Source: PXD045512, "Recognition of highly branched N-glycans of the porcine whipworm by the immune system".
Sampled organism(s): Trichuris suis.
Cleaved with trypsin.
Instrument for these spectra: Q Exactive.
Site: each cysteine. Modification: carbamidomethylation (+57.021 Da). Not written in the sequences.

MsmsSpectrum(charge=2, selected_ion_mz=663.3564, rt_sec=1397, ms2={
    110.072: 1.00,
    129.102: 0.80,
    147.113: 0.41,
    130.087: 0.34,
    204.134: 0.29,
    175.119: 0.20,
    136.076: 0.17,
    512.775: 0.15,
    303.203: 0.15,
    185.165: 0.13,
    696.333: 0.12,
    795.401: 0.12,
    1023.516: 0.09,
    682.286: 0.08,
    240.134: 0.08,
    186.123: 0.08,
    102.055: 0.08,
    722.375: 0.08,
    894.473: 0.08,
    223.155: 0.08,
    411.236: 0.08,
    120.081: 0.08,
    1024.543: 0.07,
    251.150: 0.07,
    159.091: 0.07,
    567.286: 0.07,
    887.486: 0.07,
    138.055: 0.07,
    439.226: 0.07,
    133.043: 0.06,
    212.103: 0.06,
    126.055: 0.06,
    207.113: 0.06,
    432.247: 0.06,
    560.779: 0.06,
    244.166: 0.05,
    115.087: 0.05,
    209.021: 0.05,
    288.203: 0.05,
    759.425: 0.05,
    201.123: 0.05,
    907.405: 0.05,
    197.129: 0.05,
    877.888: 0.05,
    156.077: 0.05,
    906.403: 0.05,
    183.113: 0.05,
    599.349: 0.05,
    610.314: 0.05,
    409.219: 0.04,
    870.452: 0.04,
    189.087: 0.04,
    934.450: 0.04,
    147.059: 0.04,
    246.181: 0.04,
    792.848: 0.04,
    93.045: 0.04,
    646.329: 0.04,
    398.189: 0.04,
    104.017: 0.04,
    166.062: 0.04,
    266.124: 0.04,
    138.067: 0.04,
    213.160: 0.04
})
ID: STLHQEVVEVGK 99%
Mods: none
Formula: C57H96N16O20
Theoretical neutral mass: 1324.6987 Da
Mass error: -0.3 ppm
Explained intensity: 65%
Bond coverage: 10 of 11
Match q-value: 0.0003
Taxon: Trichuris suis
Observed mass: 1324.698 Da
Peaks accounted for:
immonium E 102.055
immonium H 110.072
y1-H2O+ 129.102
y1-NH3+ 130.087
y1+ 147.113
y2-H2O+ 186.123
b2+ 189.087
y2+ 204.134
LH-CO internal 223.155
LH internal 251.150
HQ internal 266.124
y3+ 303.203
a4+ 411.236
y4+ 432.247
b4+ 439.226
y9++ 512.775
b5+ 567.286
b6+ 696.333
y7+ 759.425
b7+ 795.401
y8-NH3+ 870.452
y8+ 887.486
b8+ 894.473
b9+ 1023.516
y9+ 1024.543